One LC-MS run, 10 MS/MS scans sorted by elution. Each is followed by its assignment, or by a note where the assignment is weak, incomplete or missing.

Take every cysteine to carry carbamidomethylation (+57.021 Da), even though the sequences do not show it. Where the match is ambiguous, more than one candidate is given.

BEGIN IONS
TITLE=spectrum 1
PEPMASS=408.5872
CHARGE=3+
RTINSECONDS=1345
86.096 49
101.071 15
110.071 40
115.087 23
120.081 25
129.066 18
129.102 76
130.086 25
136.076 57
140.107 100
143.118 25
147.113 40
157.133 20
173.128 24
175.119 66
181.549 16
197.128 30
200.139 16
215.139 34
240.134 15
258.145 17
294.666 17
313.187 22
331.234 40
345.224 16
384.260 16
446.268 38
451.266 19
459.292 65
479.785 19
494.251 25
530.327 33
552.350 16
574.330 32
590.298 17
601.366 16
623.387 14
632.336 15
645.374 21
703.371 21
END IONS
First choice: AKK[+56.0262]PAAAAGAK[+56.0262]K
Posterior probability: 0.85
Alternative assignments: AK[+56.0262]KPAAAAGAK[+56.0262]K - 0.05
The fragments leave the site open.
Observed mass: 1222.740 Da | Residues whose order the peaks leave open: A1-K2, P4-A5, G9-A10
Explained peaks under the best match: 129.102 -> y1-H2O, 130.086 -> y1-NH3, 147.113 -> y1, 200.139 -> b2, 240.134 -> int. PAA, 313.187 -> int. GAK[+56.0262], 331.234 -> y2, 384.260 -> b3, 459.292 -> y4, 530.327 -> y5, 552.350 -> b5, 601.366 -> y6, 623.387 -> b6

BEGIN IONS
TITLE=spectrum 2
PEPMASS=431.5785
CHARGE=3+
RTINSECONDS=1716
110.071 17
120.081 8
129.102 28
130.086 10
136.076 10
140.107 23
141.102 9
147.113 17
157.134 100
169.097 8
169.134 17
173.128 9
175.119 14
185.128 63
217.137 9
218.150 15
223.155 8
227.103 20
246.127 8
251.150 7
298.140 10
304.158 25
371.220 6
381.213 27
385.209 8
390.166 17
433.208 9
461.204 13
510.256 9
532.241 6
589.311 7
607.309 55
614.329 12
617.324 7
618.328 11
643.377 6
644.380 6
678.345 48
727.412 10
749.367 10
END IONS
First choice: K[+56.0262]EAPAPPKAEAK
Posterior probability: 0.35
Observed mass: 1291.714 Da
Explained peaks: 129.102 -> y1-H2O, 130.086 -> y1-NH3, 147.113 -> y1, 157.134 -> a1, 218.150 -> y2, 298.140 -> int. EAP, 385.209 -> b3, 643.377 -> y6

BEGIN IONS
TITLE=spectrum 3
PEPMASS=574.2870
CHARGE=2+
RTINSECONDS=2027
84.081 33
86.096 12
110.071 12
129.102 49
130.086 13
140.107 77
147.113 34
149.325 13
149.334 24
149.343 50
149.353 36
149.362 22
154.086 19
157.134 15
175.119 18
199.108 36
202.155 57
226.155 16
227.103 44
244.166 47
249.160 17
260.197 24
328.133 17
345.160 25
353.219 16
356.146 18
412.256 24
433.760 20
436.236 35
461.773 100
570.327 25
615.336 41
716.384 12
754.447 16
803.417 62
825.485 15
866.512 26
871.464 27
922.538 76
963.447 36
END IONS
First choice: K[+56.0262]CSTPEEIK
Posterior probability: 0.90
Observed mass: 1146.559 Da | Residues whose order the peaks leave open: P5-E7
Explained peaks: 84.081 -> imm. K-NH3, 86.096 -> imm. L/I, 129.102 -> y1-H2O, 130.086 -> y1-NH3, 147.113 -> y1, 157.134 -> a1, 260.197 -> y2, 328.133 -> b2-NH3, 345.160 -> b2, 356.146 -> int. PEE, 615.336 -> y5, 716.384 -> y6, 803.417 -> y7, 963.447 -> y8

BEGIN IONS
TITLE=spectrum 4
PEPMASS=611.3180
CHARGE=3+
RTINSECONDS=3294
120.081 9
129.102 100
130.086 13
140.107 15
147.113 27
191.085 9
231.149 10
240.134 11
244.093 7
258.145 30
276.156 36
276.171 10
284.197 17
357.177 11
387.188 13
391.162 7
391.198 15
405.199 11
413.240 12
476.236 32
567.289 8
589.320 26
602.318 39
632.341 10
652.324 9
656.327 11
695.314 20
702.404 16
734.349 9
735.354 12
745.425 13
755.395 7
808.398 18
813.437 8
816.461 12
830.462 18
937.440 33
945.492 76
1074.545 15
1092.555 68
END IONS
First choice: ICHGK[+56.0262]PVTQVTWHGR
Posterior probability: 0.30
Observed mass: 1830.932 Da
Explained peaks: 652.324 -> b5, 656.327 -> y5, 755.395 -> y6

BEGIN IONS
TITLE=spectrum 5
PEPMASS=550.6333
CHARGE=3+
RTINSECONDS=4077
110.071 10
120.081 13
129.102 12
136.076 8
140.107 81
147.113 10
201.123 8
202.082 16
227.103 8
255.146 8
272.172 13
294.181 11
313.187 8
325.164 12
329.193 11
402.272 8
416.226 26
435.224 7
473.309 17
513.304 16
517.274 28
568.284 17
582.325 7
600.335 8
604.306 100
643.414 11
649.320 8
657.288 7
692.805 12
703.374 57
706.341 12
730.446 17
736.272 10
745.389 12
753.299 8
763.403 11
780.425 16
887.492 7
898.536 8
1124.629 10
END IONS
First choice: VTQK[+56.0262]SYK[+56.0262]VSTSGPR
Posterior probability: 0.85
Observed mass: 1648.878 Da | Residues whose order the peaks leave open: V1-T2, Q3-K4, P13-R14
Explained peaks: 136.076 -> imm. Y, 201.123 -> b2, 255.146 -> y2-NH3, 272.172 -> y2, 313.187 -> int. QK[+56.0262], 329.193 -> y3, 416.226 -> y4, 435.224 -> int. K[+56.0262]SY, 513.304 -> b4, 517.274 -> y5, 582.325 -> b5-H2O, 600.335 -> b5, 604.306 -> y6, 703.374 -> y7, 745.389 -> b6-H2O, 763.403 -> b6, 887.492 -> y8

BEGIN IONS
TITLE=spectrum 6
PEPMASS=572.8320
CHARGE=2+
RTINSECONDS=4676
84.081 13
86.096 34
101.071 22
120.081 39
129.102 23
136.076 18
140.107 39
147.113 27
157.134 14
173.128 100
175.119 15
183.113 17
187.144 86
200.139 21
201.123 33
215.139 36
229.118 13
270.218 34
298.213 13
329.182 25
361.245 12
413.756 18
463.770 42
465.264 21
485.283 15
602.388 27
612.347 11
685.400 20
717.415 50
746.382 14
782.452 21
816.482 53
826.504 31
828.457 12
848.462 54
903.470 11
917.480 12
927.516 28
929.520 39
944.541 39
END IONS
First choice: SIQVDGK[+56.0262]TIK
Posterior probability: 0.90
Observed mass: 1143.649 Da | Residues whose order the peaks leave open: S1-I2, G6-K7, T8-I9
Explained peaks: 84.081 -> imm. K-NH3, 86.096 -> imm. L/I, 101.071 -> imm. Q, 129.102 -> y1-H2O, 147.113 -> y1, 173.128 -> a2, 183.113 -> b2-H2O, 187.144 -> int. TI-CO, 201.123 -> b2, 215.139 -> int. TI, 329.182 -> b3, 361.245 -> y3, 463.770 -> y8-H2O²⁺, 602.388 -> y5, 717.415 -> y6, 816.482 -> y7, 927.516 -> y8-NH3, 944.541 -> y8

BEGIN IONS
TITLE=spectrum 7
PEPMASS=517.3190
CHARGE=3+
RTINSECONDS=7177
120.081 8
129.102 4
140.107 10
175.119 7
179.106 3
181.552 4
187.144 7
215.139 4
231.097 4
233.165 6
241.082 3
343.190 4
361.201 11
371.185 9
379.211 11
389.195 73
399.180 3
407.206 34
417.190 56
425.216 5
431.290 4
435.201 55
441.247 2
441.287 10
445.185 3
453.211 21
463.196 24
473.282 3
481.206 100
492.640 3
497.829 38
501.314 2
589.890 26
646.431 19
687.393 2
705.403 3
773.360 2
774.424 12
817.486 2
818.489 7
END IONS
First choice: EELK[+56.0262]LNIRPLLR
Posterior probability: 0.40
Observed mass: 1548.935 Da
Explained peaks: 175.119 -> y1, 231.097 -> a2, 241.082 -> b2-H2O, 431.290 -> y10³⁺, 441.287 -> y7²⁺, 497.829 -> y8²⁺, 589.890 -> y9²⁺, 646.431 -> y10²⁺

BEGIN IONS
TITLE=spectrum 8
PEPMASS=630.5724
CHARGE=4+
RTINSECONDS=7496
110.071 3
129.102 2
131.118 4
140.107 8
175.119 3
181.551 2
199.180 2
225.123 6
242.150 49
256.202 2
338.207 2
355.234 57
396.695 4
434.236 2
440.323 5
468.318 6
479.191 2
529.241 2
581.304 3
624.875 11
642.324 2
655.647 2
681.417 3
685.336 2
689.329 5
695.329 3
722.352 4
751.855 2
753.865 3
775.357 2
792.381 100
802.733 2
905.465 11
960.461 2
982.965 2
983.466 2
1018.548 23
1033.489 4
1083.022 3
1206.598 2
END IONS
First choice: IGK[+56.0262]VTSEELHYFVQNHFTSAR
Posterior probability: 0.90
Observed mass: 2518.260 Da | Residues whose order the peaks leave open: G2-K3, S6-L9, F12-V13, Q14-H16, T18-A20
Explained peaks: 110.071 -> imm. H, 175.119 -> y1, 338.207 -> b3-NH3, 355.234 -> b3, 434.236 -> y4, 581.304 -> y5, 655.647 -> y16³⁺, 685.336 -> y11²⁺, 689.329 -> y17³⁺, 722.352 -> y18³⁺, 753.865 -> y12²⁺, 802.733 -> y20³⁺, 960.461 -> y8, 982.965 -> y16²⁺, 983.466 -> y16²⁺ isotope, 1033.489 -> y17²⁺, 1083.022 -> y18²⁺, 1206.598 -> y10

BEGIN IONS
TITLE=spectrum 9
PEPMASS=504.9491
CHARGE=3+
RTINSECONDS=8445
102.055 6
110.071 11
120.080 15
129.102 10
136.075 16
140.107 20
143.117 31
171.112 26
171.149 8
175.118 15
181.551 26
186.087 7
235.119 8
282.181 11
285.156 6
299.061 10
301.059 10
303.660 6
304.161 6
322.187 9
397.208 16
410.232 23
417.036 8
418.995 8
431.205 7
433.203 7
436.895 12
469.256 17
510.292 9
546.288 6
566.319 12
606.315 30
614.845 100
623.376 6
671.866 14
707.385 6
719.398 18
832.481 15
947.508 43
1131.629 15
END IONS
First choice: VANPK[+56.0262]DIIHFFR
Posterior probability: 0.90
Observed mass: 1511.825 Da | Residues whose order the peaks leave open: none
Explained peaks: 110.071 -> imm. H, 120.080 -> imm. F, 143.117 -> a2, 171.112 -> b2, 175.118 -> y1, 186.087 -> int. AN, 282.181 -> int. PK[+56.0262], 285.156 -> b3, 303.660 -> y4²⁺, 322.187 -> y2, 397.208 -> int. PK[+56.0262]D, 410.232 -> y9³⁺, 469.256 -> y3, 510.292 -> int. PK[+56.0262]DI, 606.315 -> y4, 614.845 -> y9²⁺, 623.376 -> int. PK[+56.0262]DII, 671.866 -> y10²⁺, 707.385 -> y11²⁺, 719.398 -> y5, 832.481 -> y6, 947.508 -> y7, 1131.629 -> y8

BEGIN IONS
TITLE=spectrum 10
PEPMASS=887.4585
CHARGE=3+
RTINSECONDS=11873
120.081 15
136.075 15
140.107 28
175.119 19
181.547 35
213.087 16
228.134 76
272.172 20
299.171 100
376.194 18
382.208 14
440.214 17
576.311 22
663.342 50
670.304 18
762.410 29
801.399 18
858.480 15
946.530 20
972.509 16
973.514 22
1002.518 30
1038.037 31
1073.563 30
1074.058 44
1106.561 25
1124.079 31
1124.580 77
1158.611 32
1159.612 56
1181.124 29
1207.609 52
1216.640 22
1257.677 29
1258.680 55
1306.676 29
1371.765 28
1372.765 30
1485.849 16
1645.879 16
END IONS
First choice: ETESQLLPDVGAIVTCK[+56.0262]VSSINSR at M+1
Posterior probability: 0.40
Observed mass: 2659.354 Da (M+1 peak)
Explained peaks: 175.119 -> y1, 213.087 -> b2-H2O, 228.134 -> int. VGA, 376.194 -> y3, 440.214 -> int. PDVGA, 576.311 -> y5, 663.342 -> y6, 670.304 -> b6-H2O, 762.410 -> y7, 801.399 -> b7, 946.530 -> y8, 1106.561 -> y9, 1207.609 -> y10, 1306.676 -> y11

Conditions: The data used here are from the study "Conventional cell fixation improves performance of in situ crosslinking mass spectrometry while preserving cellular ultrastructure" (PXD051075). The study's record names Escherichia coli and Homo sapiens. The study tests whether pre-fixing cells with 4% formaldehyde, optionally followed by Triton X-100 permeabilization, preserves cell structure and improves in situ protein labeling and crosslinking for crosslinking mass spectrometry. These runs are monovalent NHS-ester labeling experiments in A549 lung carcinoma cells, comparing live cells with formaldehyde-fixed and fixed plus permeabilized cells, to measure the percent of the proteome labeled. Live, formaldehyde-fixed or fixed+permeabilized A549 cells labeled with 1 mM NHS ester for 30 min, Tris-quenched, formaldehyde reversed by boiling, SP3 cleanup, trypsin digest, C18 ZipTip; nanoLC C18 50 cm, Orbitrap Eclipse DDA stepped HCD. Experimental condition: strain: A549; material: cells; treatment: 4% formaldehyde fixation; dose: 1 mM labeling reagent; time: 30 min labeling; medium: Ham's F-12K with 10% FBS. Proteolysis: trypsin. Mass spectrometer: Orbitrap Eclipse. Fragmentation method: HCD.